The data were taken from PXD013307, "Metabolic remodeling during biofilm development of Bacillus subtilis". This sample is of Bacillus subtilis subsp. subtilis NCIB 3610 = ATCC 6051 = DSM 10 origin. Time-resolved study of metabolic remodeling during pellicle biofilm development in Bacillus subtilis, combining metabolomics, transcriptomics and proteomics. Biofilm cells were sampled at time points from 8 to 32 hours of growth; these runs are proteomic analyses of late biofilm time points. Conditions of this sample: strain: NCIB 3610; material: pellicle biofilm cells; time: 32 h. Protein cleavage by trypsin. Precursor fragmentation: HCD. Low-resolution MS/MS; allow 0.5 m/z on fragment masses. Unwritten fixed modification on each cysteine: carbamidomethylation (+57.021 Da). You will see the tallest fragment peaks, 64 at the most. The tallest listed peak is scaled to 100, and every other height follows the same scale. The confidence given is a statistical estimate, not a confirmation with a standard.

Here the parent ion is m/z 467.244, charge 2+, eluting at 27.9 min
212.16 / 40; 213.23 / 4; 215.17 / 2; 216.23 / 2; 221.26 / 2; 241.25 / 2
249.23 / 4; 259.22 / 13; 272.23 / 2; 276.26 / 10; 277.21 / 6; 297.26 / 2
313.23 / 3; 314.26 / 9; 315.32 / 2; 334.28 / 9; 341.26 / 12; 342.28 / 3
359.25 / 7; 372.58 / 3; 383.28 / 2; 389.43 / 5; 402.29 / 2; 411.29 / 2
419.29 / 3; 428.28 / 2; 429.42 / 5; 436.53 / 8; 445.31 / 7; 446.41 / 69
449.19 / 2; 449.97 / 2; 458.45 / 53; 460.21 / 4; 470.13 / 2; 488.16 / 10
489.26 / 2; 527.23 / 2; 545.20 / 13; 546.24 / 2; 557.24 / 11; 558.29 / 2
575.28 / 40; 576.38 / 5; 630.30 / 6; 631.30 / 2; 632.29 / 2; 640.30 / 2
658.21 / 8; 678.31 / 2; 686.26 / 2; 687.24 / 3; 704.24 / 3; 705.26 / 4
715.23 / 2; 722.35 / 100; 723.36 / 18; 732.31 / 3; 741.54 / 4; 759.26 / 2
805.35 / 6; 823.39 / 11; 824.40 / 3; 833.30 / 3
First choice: QT[Dehydrated]FEGLTR 0.85
PTMs: dehydration on T2
Chemical formula: C41H64N12O13
Share of listed intensity explained: 75%
Protein match: Oligopeptide-binding protein OppA (oppA, P24141)
Position in protein: 69-76
Taxon: Bacillus subtilis
Stretches of unproven order: none
Fragment ions:
276.26 y2
446.41 y4
575.28 y5
722.35 y6
805.35 y7
212.16 b2
359.25 b3
488.16 b4
545.20 b5
658.21 b6
759.26 b7
259.22 y2-NH3
428.28 y4-H2O
557.24 y5-H2O
341.26 b3-H2O
470.13 b4-H2O
527.23 b5-H2O
640.30 b6-H2O
458.45 parent-H2O^2+
489.26 b4 13C
546.24 b5 13C
576.38 y5 13C
723.36 y6 13C